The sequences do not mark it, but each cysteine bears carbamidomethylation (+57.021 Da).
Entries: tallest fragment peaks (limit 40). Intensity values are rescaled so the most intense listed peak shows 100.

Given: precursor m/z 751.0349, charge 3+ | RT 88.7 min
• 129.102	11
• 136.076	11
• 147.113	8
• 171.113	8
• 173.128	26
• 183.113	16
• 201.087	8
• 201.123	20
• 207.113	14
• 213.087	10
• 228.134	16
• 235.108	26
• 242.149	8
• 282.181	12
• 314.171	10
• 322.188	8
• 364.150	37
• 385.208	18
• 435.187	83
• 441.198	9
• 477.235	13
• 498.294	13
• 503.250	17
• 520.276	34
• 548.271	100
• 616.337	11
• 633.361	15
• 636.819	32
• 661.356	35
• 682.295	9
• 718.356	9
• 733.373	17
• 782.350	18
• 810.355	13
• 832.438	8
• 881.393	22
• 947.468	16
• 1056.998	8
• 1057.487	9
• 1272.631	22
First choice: ASGSVVVAHYAGATVAQMNDFR
Certainty: tentative
Annotated peaks:
• 129.102	11 = ?
• 136.076	11 = Y immonium
• 147.113	8 = ?
• 171.113	8 = ?
• 173.128	26 = ?
• 183.113	16 = ?
• 201.087	8 = ?
• 201.123	20 = ?
• 207.113	14 = ?
• 213.087	10 = ?
• 228.134	16 = ?
• 235.108	26 = ?
• 242.149	8 = ?
• 282.181	12 = ?
• 314.171	10 = ?
• 322.188	8 = y2
• 364.150	37 = ?
• 385.208	18 = ?
• 435.187	83 = ?
• 441.198	9 = y7++
• 477.235	13 = ?
• 498.294	13 = ?
• 503.250	17 = ?
• 520.276	34 = ?
• 548.271	100 = ?
• 616.337	11 = ?
• 633.361	15 = ?
• 636.819	32 = ?
• 661.356	35 = ?
• 682.295	9 = y5
• 718.356	9 = ?
• 733.373	17 = ?
• 782.350	18 = y14-NH3++
• 810.355	13 = y6
• 832.438	8 = ?
• 881.393	22 = y7
• 947.468	16 = ?
• 1056.998	8 = ?
• 1057.487	9 = ?
• 1272.631	22 = ?
Looks chimeric with: LNPDIDVAISDAEK [z=2] - y1 at 147.113; b2 at 228.134; y7 at 733.373; y8 at 832.438; y9 at 947.468; y12 at 1272.631

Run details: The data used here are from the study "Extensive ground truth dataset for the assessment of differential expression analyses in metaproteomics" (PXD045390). Enzyme: trypsin. Instrument = Orbitrap Exploris 480; fragmentation = HCD.